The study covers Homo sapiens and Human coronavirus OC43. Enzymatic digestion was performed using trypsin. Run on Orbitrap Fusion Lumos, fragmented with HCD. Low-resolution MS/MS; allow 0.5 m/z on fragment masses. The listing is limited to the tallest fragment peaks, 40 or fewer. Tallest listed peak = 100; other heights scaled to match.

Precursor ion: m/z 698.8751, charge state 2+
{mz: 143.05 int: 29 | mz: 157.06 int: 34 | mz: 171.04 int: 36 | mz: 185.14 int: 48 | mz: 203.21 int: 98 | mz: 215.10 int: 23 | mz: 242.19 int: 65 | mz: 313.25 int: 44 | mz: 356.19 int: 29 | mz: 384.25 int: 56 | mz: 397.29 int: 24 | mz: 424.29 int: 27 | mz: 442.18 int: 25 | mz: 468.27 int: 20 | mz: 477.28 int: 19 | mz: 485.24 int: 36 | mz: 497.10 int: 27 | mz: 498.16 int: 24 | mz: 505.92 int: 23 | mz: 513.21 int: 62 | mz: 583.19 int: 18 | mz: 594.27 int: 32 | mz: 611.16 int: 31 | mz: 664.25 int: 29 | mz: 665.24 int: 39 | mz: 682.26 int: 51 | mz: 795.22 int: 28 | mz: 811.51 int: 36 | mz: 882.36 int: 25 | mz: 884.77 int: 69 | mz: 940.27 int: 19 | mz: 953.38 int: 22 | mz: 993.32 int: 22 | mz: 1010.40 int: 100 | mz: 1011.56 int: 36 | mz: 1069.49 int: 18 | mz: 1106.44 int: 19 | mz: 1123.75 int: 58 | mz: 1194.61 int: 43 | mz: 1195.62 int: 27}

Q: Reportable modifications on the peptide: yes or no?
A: The answer is no.

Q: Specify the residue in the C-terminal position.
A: Alanine, A.

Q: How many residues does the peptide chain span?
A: Length: 16 residues.

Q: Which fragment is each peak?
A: 143.05 (a(2)), 171.04 (b(2)), 185.14 (y(2)-H2O), 203.21 (y(2)), 242.19 (b(3)), 313.25 (b(4)), 356.19 (a(5)), 384.25 (b(5)), 513.21 (b(6)), 884.77 (y(10)), 953.38 (b(11)), 1010.40 (b(12)), 1011.56 (b(12) isotope), 1106.44 (b(13)-NH3), 1123.75 (b(13)), 1194.61 (b(14)), 1195.62 (b(14) isotope)

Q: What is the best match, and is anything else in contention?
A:
- GLAAAEPTANGGLALA (99%)